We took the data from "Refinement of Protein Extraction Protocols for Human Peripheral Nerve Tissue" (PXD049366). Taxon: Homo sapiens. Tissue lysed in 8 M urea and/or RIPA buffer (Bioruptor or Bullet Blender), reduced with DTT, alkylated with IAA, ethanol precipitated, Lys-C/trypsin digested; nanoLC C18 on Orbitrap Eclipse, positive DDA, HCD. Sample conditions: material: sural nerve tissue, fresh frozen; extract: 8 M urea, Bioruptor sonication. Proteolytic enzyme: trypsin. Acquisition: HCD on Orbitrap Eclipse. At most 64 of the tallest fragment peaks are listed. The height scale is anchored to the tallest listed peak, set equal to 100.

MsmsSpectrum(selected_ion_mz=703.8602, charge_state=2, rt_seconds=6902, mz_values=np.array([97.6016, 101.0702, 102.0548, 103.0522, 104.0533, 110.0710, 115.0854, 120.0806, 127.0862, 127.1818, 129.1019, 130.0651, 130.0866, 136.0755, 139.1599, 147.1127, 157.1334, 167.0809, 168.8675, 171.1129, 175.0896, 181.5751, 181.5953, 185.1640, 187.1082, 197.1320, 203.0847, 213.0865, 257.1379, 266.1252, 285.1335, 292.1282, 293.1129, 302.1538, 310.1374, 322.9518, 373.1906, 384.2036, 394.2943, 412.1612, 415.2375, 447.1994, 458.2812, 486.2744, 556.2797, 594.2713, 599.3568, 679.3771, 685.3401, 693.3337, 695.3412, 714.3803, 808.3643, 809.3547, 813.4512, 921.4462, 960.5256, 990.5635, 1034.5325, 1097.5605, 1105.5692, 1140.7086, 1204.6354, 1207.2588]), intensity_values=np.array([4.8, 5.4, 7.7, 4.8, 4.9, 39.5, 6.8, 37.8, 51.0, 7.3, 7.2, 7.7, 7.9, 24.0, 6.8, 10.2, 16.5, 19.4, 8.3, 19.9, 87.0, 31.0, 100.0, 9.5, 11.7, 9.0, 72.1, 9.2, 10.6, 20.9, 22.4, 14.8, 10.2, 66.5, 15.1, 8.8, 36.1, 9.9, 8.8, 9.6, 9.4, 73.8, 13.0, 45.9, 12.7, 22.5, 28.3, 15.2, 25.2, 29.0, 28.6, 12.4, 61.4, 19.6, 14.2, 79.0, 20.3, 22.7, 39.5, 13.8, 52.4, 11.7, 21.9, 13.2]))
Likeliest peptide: AMVALIDVFHQY
Estimated confidence: 99%
PTMs: none
Molecular formula: C66H99N15O17S
Calculated monoisotopic mass: 1405.7064 Da
Precursor error: -0.4 ppm
Matched intensity: 68%
Bonds covered: 9 of 11
Protein's organism: Homo sapiens
Order not shown by the fragments: A1-M2, Q11-Y12
Assigned peaks: 101.07 is immonium Q; 104.05 is immonium M; 110.07 is immonium H; 120.08 is immonium F; 136.08 is immonium Y; 171.11 is int. VA; 175.09 is a2; 203.08 is b2; 257.14 is int. FH-CO; 266.13 is int. HQ; 285.13 is int. FH; 292.13 is y2-H2O; 293.11 is y2-NH3; 302.15 is b3; 310.14 is y2; 373.19 is b4; 384.20 is int. VFH; 415.24 is int. MVAL; 447.20 is y3; 458.28 is a5; 486.27 is b5; 594.27 is y4; 599.36 is b6; 693.33 is y5; 695.34 is precursor-NH3^2+; 714.38 is b7; 808.36 is y6; 813.45 is b8; 921.45 is y7; 960.53 is b9; 1034.53 is y8; 1105.57 is y9; 1204.64 is y10